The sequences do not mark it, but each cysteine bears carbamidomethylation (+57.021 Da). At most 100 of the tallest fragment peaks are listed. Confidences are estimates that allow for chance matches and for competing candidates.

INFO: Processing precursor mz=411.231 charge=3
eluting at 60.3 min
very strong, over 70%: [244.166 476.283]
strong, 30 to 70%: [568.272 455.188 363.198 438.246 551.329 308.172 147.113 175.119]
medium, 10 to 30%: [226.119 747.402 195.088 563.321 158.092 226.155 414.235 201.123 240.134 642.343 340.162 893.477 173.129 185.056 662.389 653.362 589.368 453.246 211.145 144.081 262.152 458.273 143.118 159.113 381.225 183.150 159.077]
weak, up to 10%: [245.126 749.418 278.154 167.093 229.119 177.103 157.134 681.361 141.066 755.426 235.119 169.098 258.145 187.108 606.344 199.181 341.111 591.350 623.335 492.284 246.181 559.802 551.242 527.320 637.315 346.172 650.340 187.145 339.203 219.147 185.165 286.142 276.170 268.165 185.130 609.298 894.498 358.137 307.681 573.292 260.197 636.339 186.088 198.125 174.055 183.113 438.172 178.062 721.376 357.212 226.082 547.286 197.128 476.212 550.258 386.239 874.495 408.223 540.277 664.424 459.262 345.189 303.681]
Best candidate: LPQNDLLGHPK
Probability correct: 0.45
Other possibilities: LPQNDILGHPK (0.45); IPQNDLLGHPK (0.10)
Measured neutral mass: 1230.671 Da
Fragment ions for the first candidate: {"y1": 147.113, "y2": 244.166, "y3": 381.225, "y4": 438.246, "y5": 551.329, "y5^2+": 276.170, "y8": 893.477, "y10^2+": 559.802, "b2": 211.145, "b3": 339.203, "b4": 453.246, "b5": 568.272, "b6": 681.361, "y2-H2O": 226.155, "b5-H2O": 550.258, "b5-NH3": 551.242, "a2": 183.150, "a5": 540.277, "a6": 653.362, "int LGH": 308.172, "int PQN": 340.162, "int QND": 358.137, "int PQND": 455.188}

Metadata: The origin of the sample is Rattus norvegicus. The proteins underwent trypsin digestion. Spectra were acquired by HCD fragmentation; the instrument was Q Exactive.